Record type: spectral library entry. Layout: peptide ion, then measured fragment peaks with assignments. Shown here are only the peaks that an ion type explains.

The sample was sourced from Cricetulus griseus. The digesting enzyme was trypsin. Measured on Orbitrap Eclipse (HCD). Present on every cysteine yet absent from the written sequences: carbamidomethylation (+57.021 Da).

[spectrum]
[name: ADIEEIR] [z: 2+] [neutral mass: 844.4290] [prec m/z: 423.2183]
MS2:
> m/z: 102.055, I: 11.0, label: immonium E
> m/z: 159.076, I: 32.7, label: a2
> m/z: 175.118, I: 68.5, label: y1
> m/z: 187.072, I: 29.6, label: b2
> m/z: 288.203, I: 33.7, label: y2
> m/z: 330.189, I: 15.3, label: y5²⁺
> m/z: 417.243, I: 33.1, label: y3
> m/z: 528.269, I: 8.3, label: y4-H2O
> m/z: 546.289, I: 100.0, label: y4
> m/z: 659.374, I: 90.6, label: y5
> m/z: 774.396, I: 32.2, label: y6
Est. probability: 99%

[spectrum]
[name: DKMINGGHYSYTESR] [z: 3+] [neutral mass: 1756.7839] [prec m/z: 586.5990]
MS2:
> m/z: 158.092, I: 6.0, label: y1-NH3
> m/z: 175.118, I: 13.1, label: y1
> m/z: 226.118, I: 56.4, label: b2-H2O
> m/z: 227.103, I: 6.5, label: b2-NH3
> m/z: 244.128, I: 33.1, label: b2
> m/z: 262.150, I: 38.6, label: y2
> m/z: 357.158, I: 15.4, label: b3-H2O
> m/z: 366.151, I: 7.3, label: NGGH internal
> m/z: 375.164, I: 23.4, label: b3
> m/z: 391.194, I: 6.5, label: y3
> m/z: 427.203, I: 15.2, label: b8²⁺
> m/z: 488.250, I: 7.0, label: b4
> m/z: 492.239, I: 17.5, label: y4
> m/z: 508.733, I: 7.0, label: b9²⁺
> m/z: 521.732, I: 18.1, label: y8²⁺
> m/z: 548.259, I: 16.6, label: y14³⁺
> m/z: 550.240, I: 7.0, label: y9²⁺
> m/z: 578.753, I: 23.0, label: y10²⁺
> m/z: 580.596, I: 10.9, label: prec-H2O³⁺
> m/z: 580.926, I: 15.7, label: prec-NH3³⁺
> m/z: 627.262, I: 21.3, label: y11-NH3²⁺
> m/z: 635.773, I: 67.2, label: y11²⁺
> m/z: 655.303, I: 27.3, label: y5
> m/z: 683.305, I: 8.1, label: y12-H2O²⁺
> m/z: 683.805, I: 8.7, label: y12-NH3²⁺
> m/z: 692.316, I: 72.6, label: y12²⁺
> m/z: 716.345, I: 5.1, label: b7
> m/z: 742.333, I: 84.5, label: y6
> m/z: 748.830, I: 9.7, label: b13²⁺
> m/z: 749.328, I: 14.9, label: y13-NH3²⁺
> m/z: 757.836, I: 100.0, label: y13²⁺
> m/z: 853.394, I: 15.3, label: b8
> m/z: 905.395, I: 64.2, label: y7
> m/z: 1042.452, I: 9.5, label: y8
> m/z: 1099.481, I: 7.8, label: y9
> m/z: 1156.497, I: 12.5, label: y10
> m/z: 1270.542, I: 15.7, label: y11
Est. probability: 99%

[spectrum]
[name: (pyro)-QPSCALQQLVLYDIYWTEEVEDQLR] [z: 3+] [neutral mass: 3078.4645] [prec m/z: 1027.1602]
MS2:
> m/z: 242.150, I: 20.0, label: LQ internal
> m/z: 345.157, I: 12.7, label: CAL internal
> m/z: 392.181, I: 54.0, label: LYD internal
> m/z: 416.262, I: 24.5, label: y3
> m/z: 456.156, I: 24.3, label: b4
> m/z: 469.278, I: 11.8, label: QQLV internal
> m/z: 527.190, I: 62.6, label: b5
> m/z: 531.286, I: 33.8, label: y4
> m/z: 640.270, I: 56.3, label: b6
> m/z: 660.334, I: 48.0, label: y5
> m/z: 759.398, I: 44.9, label: y6
> m/z: 768.336, I: 17.8, label: b7
> m/z: 888.441, I: 56.5, label: y7
> m/z: 896.388, I: 42.8, label: b8
> m/z: 1009.473, I: 99.9, label: b9
> m/z: 1017.479, I: 69.8, label: y8
> m/z: 1108.528, I: 55.7, label: b10
> m/z: 1118.526, I: 100.0, label: y9
> m/z: 1221.634, I: 23.5, label: b11
> m/z: 1304.602, I: 88.2, label: y10
> m/z: 1467.667, I: 72.6, label: y11
Est. probability: 99%

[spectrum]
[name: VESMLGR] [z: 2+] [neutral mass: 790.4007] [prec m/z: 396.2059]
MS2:
> m/z: 84.044, I: 6.7, label: immonium E-H2O
> m/z: 86.096, I: 69.3, label: immonium L/I
> m/z: 102.055, I: 8.6, label: immonium E
> m/z: 175.119, I: 25.6, label: y1
> m/z: 201.123, I: 55.3, label: a2
> m/z: 229.118, I: 26.0, label: b2
> m/z: 232.140, I: 5.2, label: y2
> m/z: 316.149, I: 4.5, label: b3
> m/z: 345.224, I: 6.4, label: y3
> m/z: 387.199, I: 17.4, label: prec-H2O²⁺
> m/z: 476.262, I: 3.8, label: y4
> m/z: 563.295, I: 100.0, label: y5
> m/z: 674.325, I: 10.5, label: y6-H2O
> m/z: 692.338, I: 39.1, label: y6
Est. probability: 99%